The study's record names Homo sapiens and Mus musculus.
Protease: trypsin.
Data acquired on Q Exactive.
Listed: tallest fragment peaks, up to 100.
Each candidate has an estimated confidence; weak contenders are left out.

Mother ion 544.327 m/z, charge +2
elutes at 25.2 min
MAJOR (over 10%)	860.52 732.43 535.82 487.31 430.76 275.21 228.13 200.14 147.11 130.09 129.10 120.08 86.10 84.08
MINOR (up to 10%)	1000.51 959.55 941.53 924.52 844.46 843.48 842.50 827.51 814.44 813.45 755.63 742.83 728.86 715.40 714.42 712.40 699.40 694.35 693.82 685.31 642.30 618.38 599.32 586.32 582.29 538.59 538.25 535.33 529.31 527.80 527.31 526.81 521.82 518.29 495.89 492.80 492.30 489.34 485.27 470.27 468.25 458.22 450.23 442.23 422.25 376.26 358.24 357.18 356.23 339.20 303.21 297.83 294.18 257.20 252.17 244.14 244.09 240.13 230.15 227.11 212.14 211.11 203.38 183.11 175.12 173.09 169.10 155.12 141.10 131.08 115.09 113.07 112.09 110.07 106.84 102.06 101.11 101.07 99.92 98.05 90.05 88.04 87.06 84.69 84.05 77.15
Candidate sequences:
1. NLKNEITKK, 0.99
Chemical formula: C47H86N14O15
Share of listed intensity explained: 76%
Order not fixed by the main ion series: none
Peaks accounted for: 129.10: y(1)-H2O, 200.14: a(2), 84.08: imm K-NH3, 860.52: y(7), 732.43: y(6), 147.11: y(1), 535.82: prec-NH3++, 86.10: imm L/I, 430.76: y(7)++, 130.09: y(1)-NH3, 487.31: y(8)++, 275.21: y(2), 228.13: b(2), 230.15: TK internal, 714.42: y(6)-H2O, 376.26: y(3), 599.32: b(5), 489.34: y(4), 458.22: NEIT internal, 712.40: b(6), 813.45: b(7), 618.38: y(5), 470.27: b(4), 87.06: a(1), 842.50: y(7)-H2O, 582.29: b(5)-NH3, 357.18: NEI internal, 535.33: prec-H2O++, 339.20: b(3)-NH3, 101.11: imm K, 358.24: y(3)-H2O, 102.06: imm E, 715.40: y(6)-NH3, 257.20: y(2)-H2O, 924.52: b(8)-NH3, 485.27: LKNE internal, 356.23: b(3), 422.25: y(7)-NH3++, 84.05: imm E-H2O, 244.09: NE internal, 212.14: TK-H2O internal, 211.11: b(2)-NH3